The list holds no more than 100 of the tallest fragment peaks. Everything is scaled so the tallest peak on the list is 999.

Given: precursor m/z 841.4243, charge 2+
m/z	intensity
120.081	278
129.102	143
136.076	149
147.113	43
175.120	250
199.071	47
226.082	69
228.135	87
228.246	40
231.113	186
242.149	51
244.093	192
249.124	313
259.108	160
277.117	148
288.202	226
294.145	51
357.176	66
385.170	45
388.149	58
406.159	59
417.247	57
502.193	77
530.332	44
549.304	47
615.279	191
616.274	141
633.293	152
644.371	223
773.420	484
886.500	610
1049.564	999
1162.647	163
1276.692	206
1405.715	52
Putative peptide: EFENLYIENLELR 0.99
Mods: none; Elemental formula: C76H116N18O25; Precursor error: -1.1 ppm; Bonds covered: 11 of 12; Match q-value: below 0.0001; Protein's organism: Mus musculus; Observed mass: 1680.834 Da; Order taken from the database: E1-F2
Peak identities: Imm-F = 120.08 | Imm-Y = 136.08 | y1 = 175.12 | EN-H2O internal = 226.08 | NL internal = 228.14 | EN internal = 244.09 | a2 = 249.12 | b2-H2O = 259.11 | b2 = 277.12 | y2 = 288.20 | ENL internal = 357.18 | b3-H2O = 388.15 | b3 = 406.16 | y3 = 417.25 | b4-H2O = 502.19 | y4 = 530.33 | b5-H2O = 615.28 | b5 = 633.29 | y5 = 644.37 | y6 = 773.42 | y7 = 886.50 | y8 = 1049.56 | y9 = 1162.65 | y10 = 1276.69 | y11 = 1405.72

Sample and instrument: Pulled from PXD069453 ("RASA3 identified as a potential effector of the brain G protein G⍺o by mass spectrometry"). Taxonomy: Mus musculus. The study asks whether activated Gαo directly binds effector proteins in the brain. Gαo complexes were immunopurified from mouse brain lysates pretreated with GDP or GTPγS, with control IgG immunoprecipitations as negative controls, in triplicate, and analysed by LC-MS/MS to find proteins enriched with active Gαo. Sample details: material: whole brain lysate immunoprecipitate; treatment: anti-Gαo IP, GTPγS; dose: 100 µM nucleotide; extract: gel plug in-gel tryptic digest. The peptides result from digestion with trypsin. The mass spectrometer used for acquisition was Q Exactive Plus.